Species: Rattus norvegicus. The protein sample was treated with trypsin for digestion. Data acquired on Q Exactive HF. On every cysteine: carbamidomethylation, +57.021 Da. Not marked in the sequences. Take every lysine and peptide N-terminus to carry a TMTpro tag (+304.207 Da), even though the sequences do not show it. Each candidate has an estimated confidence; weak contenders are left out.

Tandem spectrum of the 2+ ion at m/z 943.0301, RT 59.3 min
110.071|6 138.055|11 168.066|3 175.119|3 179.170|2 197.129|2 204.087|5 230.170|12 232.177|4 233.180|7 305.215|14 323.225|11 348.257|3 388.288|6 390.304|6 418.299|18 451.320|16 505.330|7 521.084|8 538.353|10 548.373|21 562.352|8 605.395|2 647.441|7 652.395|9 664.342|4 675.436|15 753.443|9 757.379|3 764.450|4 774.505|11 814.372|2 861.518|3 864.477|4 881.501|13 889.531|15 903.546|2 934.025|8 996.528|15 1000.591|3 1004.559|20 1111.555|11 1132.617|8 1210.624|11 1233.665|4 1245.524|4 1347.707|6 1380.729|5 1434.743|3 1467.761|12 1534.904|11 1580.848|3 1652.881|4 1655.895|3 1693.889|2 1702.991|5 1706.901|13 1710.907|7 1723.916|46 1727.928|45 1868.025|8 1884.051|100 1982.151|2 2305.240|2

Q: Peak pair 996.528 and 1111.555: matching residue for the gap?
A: Gap of 115.027 observed, consistent with residue mass 115.027 for asparagine (N) with deamidation.

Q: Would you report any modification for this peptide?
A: Yes. Modification entry: deamidation on N6.

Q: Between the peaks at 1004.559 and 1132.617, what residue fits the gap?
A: Observed 128.058, residue mass 128.059, matched to glutamine (Q).

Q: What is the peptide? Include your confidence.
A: LSGIVN(+0.98)DQTNSK
Chance of being right: 0.99

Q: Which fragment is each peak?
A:
b7: 1004.56
b1: 418.30
y1: 451.32
y6: 996.53
b4: 675.44
b6: 889.53
cleaved tag: 305.22
y5: 881.50
y11: 1467.76
y7: 1111.56
b5: 774.51
y8: 1210.62
y2: 538.35
y3: 652.40
y4: 753.44
precursor-H2O^2: 934.03
b3: 562.35
b8: 1132.62
b2: 505.33
a4: 647.44
a1: 390.30
b10: 1347.71
y10: 1380.73
y5-NH3: 864.48
b9: 1233.67
b11: 1434.74

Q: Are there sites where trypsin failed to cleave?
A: There are none.